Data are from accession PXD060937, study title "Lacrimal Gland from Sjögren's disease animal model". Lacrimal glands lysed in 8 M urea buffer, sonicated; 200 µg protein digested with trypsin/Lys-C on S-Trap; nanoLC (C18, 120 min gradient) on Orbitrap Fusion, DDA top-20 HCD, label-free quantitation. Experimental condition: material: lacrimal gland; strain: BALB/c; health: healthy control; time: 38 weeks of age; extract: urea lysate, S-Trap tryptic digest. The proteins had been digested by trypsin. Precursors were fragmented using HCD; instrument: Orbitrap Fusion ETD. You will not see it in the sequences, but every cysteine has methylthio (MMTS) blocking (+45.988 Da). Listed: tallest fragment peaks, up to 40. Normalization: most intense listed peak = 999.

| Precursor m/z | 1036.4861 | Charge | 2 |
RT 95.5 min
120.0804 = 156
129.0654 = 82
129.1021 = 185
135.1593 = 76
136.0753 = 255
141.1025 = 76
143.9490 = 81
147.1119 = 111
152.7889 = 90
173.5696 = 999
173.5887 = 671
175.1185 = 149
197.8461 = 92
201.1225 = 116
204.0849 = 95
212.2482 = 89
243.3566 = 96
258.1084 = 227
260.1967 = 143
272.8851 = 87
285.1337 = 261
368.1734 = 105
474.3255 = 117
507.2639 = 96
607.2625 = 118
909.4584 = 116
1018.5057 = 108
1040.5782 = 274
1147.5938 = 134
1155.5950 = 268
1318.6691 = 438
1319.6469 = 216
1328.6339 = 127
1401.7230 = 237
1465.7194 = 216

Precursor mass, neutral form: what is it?
Multiplying (m/z − 1.00728) by 2 gives a neutral mass of 2070.958 Da.

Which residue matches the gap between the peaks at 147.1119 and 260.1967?
Difference 113.0848, in line with leucine or isoleucine (L/I) (residue mass 113.0841).

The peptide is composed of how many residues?
It has 18 residues.

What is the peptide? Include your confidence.
AGEYSVM[+15.9949]YDGFNTFTILK - near certain, 99%

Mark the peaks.
120.08 -> immonium F | 129.07 -> b2 | 129.10 -> y1-H2O | 136.08 -> immonium Y | 147.11 -> y1 | 258.11 -> b3 | 260.20 -> y2 | 474.33 -> y4 | 607.26 -> b6 | 1040.58 -> y9 | 1155.60 -> y10 | 1318.67 -> y11 | 1465.72 -> y12

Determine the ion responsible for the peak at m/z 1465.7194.
Identity of m/z 1465.7194: y12 - the last 12 residues (MYDGFNTFTILK), charge 1+.